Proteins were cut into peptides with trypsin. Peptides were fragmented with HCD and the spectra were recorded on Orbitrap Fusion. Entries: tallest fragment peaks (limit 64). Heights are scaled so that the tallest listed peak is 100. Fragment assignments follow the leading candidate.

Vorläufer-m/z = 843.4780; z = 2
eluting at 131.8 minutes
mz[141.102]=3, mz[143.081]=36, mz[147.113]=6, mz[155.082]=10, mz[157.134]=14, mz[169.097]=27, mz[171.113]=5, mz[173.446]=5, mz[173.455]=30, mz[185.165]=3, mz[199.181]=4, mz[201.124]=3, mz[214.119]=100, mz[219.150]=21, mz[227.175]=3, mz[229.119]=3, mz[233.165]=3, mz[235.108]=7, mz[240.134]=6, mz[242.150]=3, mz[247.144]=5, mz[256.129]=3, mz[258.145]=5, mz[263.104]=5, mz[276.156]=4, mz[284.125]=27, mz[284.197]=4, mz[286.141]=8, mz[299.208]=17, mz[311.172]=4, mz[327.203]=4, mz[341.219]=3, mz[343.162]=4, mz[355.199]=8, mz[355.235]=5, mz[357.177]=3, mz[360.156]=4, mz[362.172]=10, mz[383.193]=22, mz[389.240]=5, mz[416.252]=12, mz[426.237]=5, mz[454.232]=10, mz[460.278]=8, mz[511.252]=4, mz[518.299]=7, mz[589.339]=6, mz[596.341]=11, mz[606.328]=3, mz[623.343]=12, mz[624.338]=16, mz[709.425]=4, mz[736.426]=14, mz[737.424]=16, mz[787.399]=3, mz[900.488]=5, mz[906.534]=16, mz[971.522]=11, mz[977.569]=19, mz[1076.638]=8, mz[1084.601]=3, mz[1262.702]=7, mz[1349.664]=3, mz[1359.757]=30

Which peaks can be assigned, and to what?
y1 +K at 147.113, y2 +E at 276.156, y3 +L at 389.240, y4 +A at 460.278, y5 +Y at 623.343, y6 +L at 736.426, y8 +GL at 906.534, y9 +A at 977.569, y10 +V at 1076.638, y12 +GE at 1262.702, y13 +P at 1359.757, b2 +AA at 143.081, b3 +A at 214.119, b4 +I at 327.203, y2-H2O at 258.145, a4 at 299.208, internal-PG at 155.082, internal-VA at 171.113, internal-LL-CO at 199.181, internal-EV-CO at 201.124, internal-LL at 227.175, internal-EV at 229.119, internal-YA at 235.108, internal-AGL at 242.150, internal-PGE at 284.125, internal-GLL at 284.197, internal-GEV at 286.141, internal-VAGL at 341.219, internal-AGLL at 355.235, internal-GEVA at 357.177, internal-PGEV at 383.193, internal-PGEVA at 454.232, internal-PGEVAG at 511.252

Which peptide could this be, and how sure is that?
AAAIPGEVAGLLYALEK (99%)